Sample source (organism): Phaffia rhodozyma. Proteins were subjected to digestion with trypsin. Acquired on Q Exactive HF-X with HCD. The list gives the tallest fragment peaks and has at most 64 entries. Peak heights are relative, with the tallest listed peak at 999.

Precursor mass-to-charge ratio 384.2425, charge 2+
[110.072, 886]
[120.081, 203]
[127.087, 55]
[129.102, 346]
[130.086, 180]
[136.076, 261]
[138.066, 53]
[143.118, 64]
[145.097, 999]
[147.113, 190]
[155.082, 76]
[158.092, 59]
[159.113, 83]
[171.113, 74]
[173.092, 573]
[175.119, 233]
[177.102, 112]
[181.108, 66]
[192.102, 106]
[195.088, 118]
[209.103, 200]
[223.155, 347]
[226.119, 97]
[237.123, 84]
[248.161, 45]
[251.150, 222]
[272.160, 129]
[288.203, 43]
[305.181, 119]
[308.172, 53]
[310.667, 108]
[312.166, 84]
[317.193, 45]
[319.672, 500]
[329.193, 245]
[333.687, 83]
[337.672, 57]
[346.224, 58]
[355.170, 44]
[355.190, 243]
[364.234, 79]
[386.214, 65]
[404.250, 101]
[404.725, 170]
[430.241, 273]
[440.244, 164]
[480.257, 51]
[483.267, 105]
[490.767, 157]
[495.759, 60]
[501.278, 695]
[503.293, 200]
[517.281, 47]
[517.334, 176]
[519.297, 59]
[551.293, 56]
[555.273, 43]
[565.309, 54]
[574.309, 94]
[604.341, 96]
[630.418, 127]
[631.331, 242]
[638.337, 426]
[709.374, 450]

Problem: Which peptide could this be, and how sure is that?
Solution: HIIVGTK
Posterior probability: 99%
Alternative assignments: none in contention

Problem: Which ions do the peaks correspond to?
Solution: 110.072 [immonium H] | 129.102 [y(1)-18] | 130.086 [y(1)-17] | 147.113 [y(1)] | 223.155 [a(2)] | 248.161 [y(2)] | 251.150 [b(2)] | 305.181 [y(3)] | 346.224 [b(3)-18] | 364.234 [b(3)] | 404.250 [y(4)] | 517.334 [y(5)] | 630.418 [y(6)]

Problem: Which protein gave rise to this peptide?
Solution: WD40-repeat-containing subunit of the 18S rRNA processing complex (A0A0F7SQI5), residues 499 to 505.